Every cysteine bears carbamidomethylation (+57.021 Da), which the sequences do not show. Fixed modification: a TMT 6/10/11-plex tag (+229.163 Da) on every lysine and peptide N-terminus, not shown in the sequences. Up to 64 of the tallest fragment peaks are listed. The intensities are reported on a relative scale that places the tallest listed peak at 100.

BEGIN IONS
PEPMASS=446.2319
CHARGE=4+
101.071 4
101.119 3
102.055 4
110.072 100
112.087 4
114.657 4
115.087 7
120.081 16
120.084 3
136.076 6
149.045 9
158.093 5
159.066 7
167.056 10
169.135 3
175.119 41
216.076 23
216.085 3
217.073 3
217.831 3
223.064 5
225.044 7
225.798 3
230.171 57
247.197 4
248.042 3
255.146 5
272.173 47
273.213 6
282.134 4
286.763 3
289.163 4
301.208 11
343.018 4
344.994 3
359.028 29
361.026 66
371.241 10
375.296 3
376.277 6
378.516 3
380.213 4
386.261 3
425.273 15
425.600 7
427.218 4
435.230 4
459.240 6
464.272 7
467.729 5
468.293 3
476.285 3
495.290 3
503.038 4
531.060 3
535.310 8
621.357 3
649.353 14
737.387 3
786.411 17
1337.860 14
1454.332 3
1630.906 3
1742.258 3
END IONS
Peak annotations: 175.119 is y1 | 272.173 is y2 | 371.241 is y3 | 301.208 is b1 | 464.272 is b2 | 535.310 is b3 | 649.353 is b4 | 786.411 is b5 | 158.093 is y1-NH3 | 255.146 is y2-NH3 | 273.213 is a1 | 621.357 is a4 | 110.072 is immonium H | 112.087 is immonium R-NH3 | 136.076 is immonium Y | 230.171 is intact tag
Putative IDs: {"AYANHM(ox)INNHVPR": "confident, 99%"}
Mods: oxidation on M6 | Chemical formula: C74[13C]4H121N24[15N]O21S | Precursor error: -0.5 ppm | Intensity explained: 50% | Protein: Pogo transposable element with ZNF domain (POGZ, Q7Z3K3) | Position in protein: 785-797 | Species: Homo sapiens | Precursor neutral mass: 1780.898 Da | Residues the ladder does not order: M6-H10

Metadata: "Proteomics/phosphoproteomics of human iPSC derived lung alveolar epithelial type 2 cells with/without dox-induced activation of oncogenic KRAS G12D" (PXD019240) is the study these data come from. Taxon: Homo sapiens. Experimental condition: strain: iPSC line with NKX2-1 GFP and SFTPC tdTomato reporters; material: iPSC-derived alveolar epithelial type 2 cells; genotype: doxycycline-inducible KRAS G12D in AAVS1; extract: whole proteome; tmt mix: doxycycline vs vehicle. The proteins had been digested by trypsin. The experiment used Q Exactive HF-X as its mass spectrometer. Peaks come from MaxQuant's processed lists, in which most multiply charged fragments are given as 1+.